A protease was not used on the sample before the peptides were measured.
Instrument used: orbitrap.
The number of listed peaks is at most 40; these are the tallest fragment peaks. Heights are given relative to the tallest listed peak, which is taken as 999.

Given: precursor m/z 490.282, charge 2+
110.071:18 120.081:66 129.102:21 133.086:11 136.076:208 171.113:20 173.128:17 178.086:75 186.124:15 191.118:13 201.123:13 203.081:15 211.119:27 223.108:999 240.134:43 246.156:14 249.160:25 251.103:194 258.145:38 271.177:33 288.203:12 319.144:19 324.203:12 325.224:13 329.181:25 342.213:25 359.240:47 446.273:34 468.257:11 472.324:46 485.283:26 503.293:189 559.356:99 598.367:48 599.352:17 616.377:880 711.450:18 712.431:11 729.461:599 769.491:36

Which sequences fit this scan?
SYLGSIARL (very high)

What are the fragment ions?
288.203 is y2; 359.240 is y3; 472.324 is y4; 559.356 is y5; 616.377 is y6; 729.461 is y7; 251.103 is b2; 271.177 is y2-NH3; 342.213 is y3-NH3; 598.367 is y6-H2O; 599.352 is y6-NH3; 711.450 is y7-H2O; 712.431 is y7-NH3; 223.108 is a2; 171.113 is internal-LG; 173.128 is internal-SI-CO; 201.123 is internal-SI; 240.134 is internal-LGS-H2O; 258.145 is internal-LGS; 329.181 is internal-GSIA; 136.076 is imm Y

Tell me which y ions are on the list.
y2, y3, y4, y5, y6 and y7.

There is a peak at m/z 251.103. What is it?
m/z 251.103 is identified as b2, representing the first 2 residues (SY), charge 1+.

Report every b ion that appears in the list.
b2.